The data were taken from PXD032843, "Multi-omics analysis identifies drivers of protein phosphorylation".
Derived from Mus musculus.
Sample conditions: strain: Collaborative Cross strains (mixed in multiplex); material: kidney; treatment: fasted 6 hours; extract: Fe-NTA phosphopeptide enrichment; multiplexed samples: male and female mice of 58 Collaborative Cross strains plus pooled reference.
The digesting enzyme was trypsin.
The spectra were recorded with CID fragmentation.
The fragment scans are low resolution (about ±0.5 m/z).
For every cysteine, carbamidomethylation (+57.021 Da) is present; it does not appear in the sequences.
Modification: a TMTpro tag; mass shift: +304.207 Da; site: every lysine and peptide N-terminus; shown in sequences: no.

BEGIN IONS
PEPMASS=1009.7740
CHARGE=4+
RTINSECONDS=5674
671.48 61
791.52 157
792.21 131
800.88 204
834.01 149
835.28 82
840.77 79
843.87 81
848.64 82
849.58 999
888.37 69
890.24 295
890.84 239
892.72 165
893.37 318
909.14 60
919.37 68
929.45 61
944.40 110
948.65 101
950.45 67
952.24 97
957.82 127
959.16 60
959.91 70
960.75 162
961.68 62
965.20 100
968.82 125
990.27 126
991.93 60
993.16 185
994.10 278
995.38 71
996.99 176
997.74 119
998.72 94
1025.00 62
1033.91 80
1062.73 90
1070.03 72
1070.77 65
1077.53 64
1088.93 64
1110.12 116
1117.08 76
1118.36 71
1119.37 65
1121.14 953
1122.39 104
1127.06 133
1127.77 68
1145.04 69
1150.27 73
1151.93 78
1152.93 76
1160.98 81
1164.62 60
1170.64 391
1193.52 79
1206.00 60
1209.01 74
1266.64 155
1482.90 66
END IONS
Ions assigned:
| m/z | ion |
|---|---|
| 671.48 | y6^2 |
| 849.58 | y10^2 |
| 893.37 | y11^2 |
| 1266.64 | b11 |
| 1070.03 | b20^2 |
| 1127.06 | b21^2 |
| 993.16 | y14-H3PO4^2 |
| 1121.14 | y29-H3PO4^3 |
| 800.88 | y9^2 or y10-H3PO4^2 |
Best match: ADSSSGGGPVFSSTGILEQGLSPGDSS(ph)PPKPK
Certainty: 0.75
Not ruled out: ADSSSGGGPVFSSTGILEQGLSPGDS(ph)SPPKPK [0.10]
Positional isomers that this scan does not fully resolve.
Protein match: Rho GTPase-activating protein 17 (Arhgap17, Q3UIA2) | Species: Mus musculus